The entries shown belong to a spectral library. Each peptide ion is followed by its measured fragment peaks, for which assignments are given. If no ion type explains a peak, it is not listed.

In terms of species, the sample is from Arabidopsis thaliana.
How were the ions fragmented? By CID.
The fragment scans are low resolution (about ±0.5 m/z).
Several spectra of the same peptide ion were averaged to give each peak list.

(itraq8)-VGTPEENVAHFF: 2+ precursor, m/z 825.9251
376.4 3 a1
404.4 12 b1
450.2 9 y3
521.4 6 y4
544.4 4 b3-H2O
562.4 8 b3
660.9 10 b10-H2O²⁺
670.0 100 b10²⁺
734.5 16 y6
743.4 71 b11²⁺
788.6 3 b5
816.9 32 p-H2O²⁺
917.6 11 b6
1031.6 7 b7
1089.6 12 y9
1090.6 5 y9 iso1
1130.7 17 b8
1131.6 3 b8 iso1
1190.5 3 y10
1201.8 66 b9
1202.7 11 b9 iso1
1229.6 4 y11-H2O
1247.5 18 y11
1248.5 8 y11 iso1
Probability correct: 99%

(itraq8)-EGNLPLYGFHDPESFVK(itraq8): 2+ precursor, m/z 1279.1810
690.5 5 a4
718.5 23 b4
719.4 7 b4 iso1
784.5 9 y4
992.7 5 y6-H2O
1010.6 100 y6
1091.7 13 b7
1092.7 6 b7 iso1
1125.7 5 y7
1262.9 9 y8
1263.8 4 y8 iso1
1432.8 10 b10
1433.8 5 b10 iso1
1466.9 7 y10
1529.8 6 b11-H2O
1774.1 7 b13
1840.1 23 y13
1841.1 15 y13 iso1
1953.2 3 y14
Probability correct: 99%